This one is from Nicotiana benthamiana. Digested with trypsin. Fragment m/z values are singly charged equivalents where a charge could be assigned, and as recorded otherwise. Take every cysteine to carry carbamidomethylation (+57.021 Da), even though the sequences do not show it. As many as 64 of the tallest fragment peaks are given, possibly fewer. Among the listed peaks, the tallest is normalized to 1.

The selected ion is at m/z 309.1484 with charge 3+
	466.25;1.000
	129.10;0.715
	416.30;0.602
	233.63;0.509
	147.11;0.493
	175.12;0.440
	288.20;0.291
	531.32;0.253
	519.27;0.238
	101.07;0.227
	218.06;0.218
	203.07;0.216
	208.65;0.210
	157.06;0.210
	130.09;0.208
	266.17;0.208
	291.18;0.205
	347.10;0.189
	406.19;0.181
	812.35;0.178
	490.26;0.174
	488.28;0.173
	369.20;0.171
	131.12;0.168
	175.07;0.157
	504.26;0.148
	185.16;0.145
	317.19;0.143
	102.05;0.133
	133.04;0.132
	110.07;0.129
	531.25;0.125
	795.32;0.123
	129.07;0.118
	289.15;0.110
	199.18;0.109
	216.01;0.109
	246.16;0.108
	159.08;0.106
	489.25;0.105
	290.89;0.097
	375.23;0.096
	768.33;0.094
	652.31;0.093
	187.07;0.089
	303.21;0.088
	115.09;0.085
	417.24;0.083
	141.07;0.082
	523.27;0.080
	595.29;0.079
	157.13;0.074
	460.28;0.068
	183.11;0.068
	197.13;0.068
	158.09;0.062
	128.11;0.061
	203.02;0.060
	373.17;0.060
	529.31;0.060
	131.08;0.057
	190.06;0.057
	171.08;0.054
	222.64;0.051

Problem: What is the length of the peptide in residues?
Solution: 8 residues in total.

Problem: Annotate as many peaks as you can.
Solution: immonium E 102.05 | immonium H 110.07 | immonium C(cam) 133.04 | y1-NH3 158.09 | y1 175.12 | y4++ 233.63 | y5-H2O++ 289.15 | int. CGE 347.10 | y3 369.20 | y4 466.25 | y5 595.29 | y6 652.31 | y7-NH3 795.32 | y7 812.35

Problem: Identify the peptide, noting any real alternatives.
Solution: LCGEPGHR
How sure: near certain, 99%
Other candidates: none close

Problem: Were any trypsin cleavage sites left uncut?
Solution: Zero.

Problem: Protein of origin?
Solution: Branchpoint-bridging protein-like (LOC104219231, A0A1U7VTA4, Nicotiana sylvestris), residues 407 to 414; it is shared, with other genes numbering 4.

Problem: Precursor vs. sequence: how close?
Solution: The calculated m/z comes out at 309.1485, for an error of -0.2 ppm.